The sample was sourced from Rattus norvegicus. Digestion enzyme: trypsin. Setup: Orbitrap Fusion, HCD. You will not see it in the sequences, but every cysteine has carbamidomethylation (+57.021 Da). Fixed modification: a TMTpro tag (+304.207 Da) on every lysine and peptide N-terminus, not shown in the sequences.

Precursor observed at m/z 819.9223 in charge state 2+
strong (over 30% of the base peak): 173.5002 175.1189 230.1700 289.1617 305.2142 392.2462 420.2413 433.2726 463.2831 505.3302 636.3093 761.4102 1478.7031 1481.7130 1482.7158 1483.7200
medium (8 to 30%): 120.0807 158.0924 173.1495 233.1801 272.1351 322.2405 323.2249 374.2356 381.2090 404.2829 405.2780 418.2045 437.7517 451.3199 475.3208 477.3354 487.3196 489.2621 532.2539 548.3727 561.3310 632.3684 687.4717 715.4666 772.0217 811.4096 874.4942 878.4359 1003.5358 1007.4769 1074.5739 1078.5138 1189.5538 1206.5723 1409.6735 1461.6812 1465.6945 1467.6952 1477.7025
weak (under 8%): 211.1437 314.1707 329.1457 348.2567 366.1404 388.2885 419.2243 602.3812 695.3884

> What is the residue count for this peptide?
11 residues.

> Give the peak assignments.
175.1189 [y_1]; 289.1617 [y_2]; 418.2045 [y_3]; 636.3093 [y_5]; 878.4359 [y_7]; 1007.4769 [y_8]; 1078.5138 [y_9]; 1206.5723 [y_10]; 433.2726 [b_1]; 561.3310 [b_2]; 632.3684 [b_3]; 761.4102 [b_4]; 874.4942 [b_5]; 1003.5358 [b_6]; 1074.5739 [b_7]; 158.0924 [y_1-NH3]; 272.1351 [y_2-NH3]; 1189.5538 [y_10-NH3]; 405.2780 [a_1]; 811.4096 [parent-NH3++]; 314.1707 [int. AEL]; 329.1457 [int. QAE]; 120.0807 [imm. F]; 305.2142 [whole tag]

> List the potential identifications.
QQAELEAFENR
Reliability: near certain

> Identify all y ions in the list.
y1, y2, y3, y5, y7, y8, y9 and y10.

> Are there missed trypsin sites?
Count: 0.

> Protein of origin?
Nuclear transcription factor, X-box binding-like 1 (Nfxl1, F1LNF3), residues 907 to 917; it is shared, with other genes numbering 2.

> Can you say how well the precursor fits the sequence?
The calculated m/z comes out at 819.9240, for an error of -2.0 ppm.